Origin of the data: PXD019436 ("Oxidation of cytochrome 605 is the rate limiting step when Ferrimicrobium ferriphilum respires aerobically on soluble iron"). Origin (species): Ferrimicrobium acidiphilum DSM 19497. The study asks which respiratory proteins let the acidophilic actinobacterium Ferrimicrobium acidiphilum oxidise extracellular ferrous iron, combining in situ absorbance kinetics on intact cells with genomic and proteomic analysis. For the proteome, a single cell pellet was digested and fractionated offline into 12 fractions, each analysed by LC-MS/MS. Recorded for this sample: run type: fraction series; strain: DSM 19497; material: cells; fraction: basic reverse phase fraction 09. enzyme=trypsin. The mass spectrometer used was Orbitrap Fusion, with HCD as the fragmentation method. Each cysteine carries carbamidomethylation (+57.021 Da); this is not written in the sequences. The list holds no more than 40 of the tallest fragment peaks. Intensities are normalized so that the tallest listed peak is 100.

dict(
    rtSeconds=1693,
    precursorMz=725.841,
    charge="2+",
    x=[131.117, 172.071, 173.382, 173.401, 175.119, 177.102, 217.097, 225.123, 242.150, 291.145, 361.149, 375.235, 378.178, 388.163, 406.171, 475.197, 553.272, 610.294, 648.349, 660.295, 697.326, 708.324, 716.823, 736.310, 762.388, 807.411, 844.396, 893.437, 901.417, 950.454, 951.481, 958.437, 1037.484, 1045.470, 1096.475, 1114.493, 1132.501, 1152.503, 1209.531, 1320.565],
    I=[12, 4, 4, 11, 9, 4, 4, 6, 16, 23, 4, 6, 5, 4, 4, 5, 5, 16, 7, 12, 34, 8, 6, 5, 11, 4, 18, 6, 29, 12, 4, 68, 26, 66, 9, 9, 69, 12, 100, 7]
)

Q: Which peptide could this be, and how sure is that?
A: LQGDSGMNSWTVR [secure, 99%]

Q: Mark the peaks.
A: y1 175.12 | b2-NH3 225.12 | b2 242.15 | y3 375.24 | NSW internal 388.16 | y5 648.35 | y12-H2O++ 660.30 | y6 762.39 | y7 893.44 | y8 950.45 | y9 1037.48 | y10 1152.50 | y11 1209.53 | y12-NH3 1320.57